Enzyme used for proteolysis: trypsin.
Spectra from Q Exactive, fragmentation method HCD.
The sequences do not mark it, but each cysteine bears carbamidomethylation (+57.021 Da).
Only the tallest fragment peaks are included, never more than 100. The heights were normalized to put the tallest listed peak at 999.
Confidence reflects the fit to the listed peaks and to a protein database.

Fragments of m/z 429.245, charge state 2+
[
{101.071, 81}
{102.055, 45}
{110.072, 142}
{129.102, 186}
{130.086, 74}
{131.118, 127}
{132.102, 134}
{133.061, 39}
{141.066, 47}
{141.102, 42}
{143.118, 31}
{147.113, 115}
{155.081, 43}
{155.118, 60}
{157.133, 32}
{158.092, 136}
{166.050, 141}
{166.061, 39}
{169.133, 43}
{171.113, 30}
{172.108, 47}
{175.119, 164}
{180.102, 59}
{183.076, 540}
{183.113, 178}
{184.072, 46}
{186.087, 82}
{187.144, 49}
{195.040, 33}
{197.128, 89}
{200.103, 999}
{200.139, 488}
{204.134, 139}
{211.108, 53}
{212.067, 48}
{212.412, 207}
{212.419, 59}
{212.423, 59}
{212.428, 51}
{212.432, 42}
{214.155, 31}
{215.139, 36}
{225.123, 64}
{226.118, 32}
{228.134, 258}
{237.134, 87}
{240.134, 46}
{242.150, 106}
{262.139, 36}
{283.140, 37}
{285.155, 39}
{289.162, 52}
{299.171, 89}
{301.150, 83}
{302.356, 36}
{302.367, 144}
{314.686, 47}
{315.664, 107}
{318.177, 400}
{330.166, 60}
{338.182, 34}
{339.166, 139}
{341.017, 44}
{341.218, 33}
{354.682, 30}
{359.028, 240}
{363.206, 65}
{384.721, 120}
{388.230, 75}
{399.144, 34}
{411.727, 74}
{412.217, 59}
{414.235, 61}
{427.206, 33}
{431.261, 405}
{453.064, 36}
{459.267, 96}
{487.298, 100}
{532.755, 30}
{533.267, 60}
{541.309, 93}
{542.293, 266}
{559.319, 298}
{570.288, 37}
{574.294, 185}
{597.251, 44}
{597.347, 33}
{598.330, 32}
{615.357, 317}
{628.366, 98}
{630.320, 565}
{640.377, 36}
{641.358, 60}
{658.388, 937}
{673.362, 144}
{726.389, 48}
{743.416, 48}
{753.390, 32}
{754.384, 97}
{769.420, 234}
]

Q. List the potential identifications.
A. AQVQINGK - 99%

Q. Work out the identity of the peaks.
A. 101.071 = imm. Q, 129.102 = y(1)-H2O, 130.086 = y(1)-NH3, 147.113 = y(1), 172.108 = a(2), 183.076 = b(2)-NH3, 200.103 = b(2), 204.134 = y(2), 285.155 = int ING, 299.171 = b(3), 301.150 = y(3)-NH3, 318.177 = y(3), 341.218 = int VQI, 414.235 = y(4)-NH3, 431.261 = y(4), 542.293 = y(5)-NH3, 559.319 = y(5), 641.358 = y(6)-NH3, 658.388 = y(6), 769.420 = y(7)-NH3

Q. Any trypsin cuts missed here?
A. No site was missed.

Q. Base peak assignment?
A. It is b(2) at m/z 200.103: the first 2 residues (AQ), charge 1+.

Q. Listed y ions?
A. y1, y2, y3, y4, y5 and y6.

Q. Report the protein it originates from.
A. Uncharacterized protein (Q8RNN8), residues 275 to 282 (shared; other genes: 1).